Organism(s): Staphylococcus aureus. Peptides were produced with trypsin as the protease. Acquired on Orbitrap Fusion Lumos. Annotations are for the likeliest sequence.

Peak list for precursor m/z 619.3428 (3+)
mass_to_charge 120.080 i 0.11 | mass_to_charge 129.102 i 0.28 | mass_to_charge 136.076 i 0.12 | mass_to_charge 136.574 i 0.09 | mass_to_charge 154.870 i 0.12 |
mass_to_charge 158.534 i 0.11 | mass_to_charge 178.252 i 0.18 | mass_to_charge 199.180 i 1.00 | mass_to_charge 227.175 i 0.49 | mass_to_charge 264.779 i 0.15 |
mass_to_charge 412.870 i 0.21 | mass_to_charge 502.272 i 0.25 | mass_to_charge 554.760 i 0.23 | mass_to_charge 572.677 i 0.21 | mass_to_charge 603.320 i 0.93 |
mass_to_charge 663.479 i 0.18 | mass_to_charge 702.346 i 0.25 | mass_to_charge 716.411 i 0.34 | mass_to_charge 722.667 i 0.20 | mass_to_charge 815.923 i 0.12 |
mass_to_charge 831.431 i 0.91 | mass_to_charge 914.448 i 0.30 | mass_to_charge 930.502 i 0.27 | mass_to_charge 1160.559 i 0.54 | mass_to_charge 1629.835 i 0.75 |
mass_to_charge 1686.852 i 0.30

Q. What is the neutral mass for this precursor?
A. By the relation M = (m/z − 1.00728) × 3, M is 1855.007 Da.

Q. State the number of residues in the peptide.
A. The peptide is 16 residues long.

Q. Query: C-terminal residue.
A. It is arginine (R).

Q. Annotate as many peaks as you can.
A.
502.272	y4
603.320	y5 +T
716.411	y6 +I
831.431	y7 +D
930.502	y8 +V
1160.559	y10 +DD
702.346	y12++ +DK
1629.835	y14 +LI
227.175	b2 +II
136.574	y2-NH3++
199.180	a2

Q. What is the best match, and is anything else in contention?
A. IILIDKDDVDITNVNR - 0.99